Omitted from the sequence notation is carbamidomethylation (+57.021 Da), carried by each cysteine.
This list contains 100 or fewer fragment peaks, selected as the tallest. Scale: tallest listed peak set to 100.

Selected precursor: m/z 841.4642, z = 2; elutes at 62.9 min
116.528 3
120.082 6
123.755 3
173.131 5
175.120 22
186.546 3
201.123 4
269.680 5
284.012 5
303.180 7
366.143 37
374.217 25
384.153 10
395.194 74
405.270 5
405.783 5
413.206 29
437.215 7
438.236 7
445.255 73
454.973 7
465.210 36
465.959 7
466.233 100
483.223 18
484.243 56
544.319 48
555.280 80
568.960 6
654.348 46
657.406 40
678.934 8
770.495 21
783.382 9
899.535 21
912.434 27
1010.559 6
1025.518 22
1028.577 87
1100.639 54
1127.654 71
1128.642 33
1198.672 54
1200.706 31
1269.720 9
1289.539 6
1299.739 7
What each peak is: 175.120 y1 | 303.180 y2 | 374.217 y3 | 445.255 y4 | 544.319 y5 | 657.406 y6 | 770.495 y7 | 899.535 y8 | 1028.577 y9 | 1127.654 y10 | 1198.672 y11 | 1269.720 y12 | 413.206 b4 | 484.243 b5 | 555.280 b6 | 654.348 b7 | 783.382 b8 | 912.434 b9 | 1025.518 b10 | 1010.559 y9-H2O | 395.194 b4-H2O | 466.233 b5-H2O | 173.131 int TV-CO | 201.123 int TV
Suggested sequence: [Gln->pyro-Glu]-QTVTAAVEELLVAAQR
Assignment confidence: firm
Mods: cyclisation to pyroglutamate on the N-terminus | Theoretical neutral mass: 1680.9046 Da | Mass error: +5.5 ppm | Share of listed intensity explained: 75% | Neutral mass: 1680.914 Da

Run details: In terms of species, the sample is from Homo sapiens. Note that fragmentation was by HCD.